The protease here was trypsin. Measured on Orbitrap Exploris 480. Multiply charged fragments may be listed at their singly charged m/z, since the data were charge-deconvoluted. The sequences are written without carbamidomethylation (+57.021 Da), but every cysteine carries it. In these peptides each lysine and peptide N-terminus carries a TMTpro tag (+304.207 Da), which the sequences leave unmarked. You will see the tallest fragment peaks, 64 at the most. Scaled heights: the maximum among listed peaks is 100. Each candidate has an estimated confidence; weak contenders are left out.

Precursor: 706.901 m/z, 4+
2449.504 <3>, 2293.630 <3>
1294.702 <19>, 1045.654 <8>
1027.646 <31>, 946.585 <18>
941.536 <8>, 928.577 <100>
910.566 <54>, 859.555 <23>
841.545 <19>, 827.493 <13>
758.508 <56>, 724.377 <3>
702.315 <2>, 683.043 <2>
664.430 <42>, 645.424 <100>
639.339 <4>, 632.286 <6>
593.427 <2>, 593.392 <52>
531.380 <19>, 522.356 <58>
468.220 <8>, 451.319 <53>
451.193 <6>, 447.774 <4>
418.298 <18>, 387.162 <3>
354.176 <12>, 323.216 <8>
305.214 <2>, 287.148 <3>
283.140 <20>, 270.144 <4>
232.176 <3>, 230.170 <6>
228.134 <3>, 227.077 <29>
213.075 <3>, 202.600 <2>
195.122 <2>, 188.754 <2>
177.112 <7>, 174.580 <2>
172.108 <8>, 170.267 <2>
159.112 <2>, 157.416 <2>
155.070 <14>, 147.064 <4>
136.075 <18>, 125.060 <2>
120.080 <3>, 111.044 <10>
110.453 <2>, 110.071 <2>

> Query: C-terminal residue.
Lysine, symbol K.

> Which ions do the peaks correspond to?
451.319 is y1 | 522.356 is y2 | 593.392 is y3 | 664.430 is y4 | 827.493 is y5 | 941.536 is y6 | 1294.702 is y10 | 418.298 is b1 | 531.380 is b2 | 645.424 is b3 | 758.508 is b4 | 859.555 is b5 | 946.585 is b6 | 1045.654 is b7 | 639.339 is y10-NH3^2 | 841.545 is b5-H2O | 928.577 is b6-H2O | 1027.646 is b7-H2O | 228.134 is internal IN | 283.140 is internal PGQ | 354.176 is internal PGQA | 468.220 is internal PGQAN | 136.075 is Imm-Y | 305.214 is cleaved tag

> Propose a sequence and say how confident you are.
#1 IINITSVVGSAGNPGQANYAAAK, 99%

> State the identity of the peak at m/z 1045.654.
Ion b7 is the peak at m/z 1045.654: the first 7 residues (IINITSV), charge 1+.

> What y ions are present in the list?
y1, y2, y3, y4, y5, y6 and y10.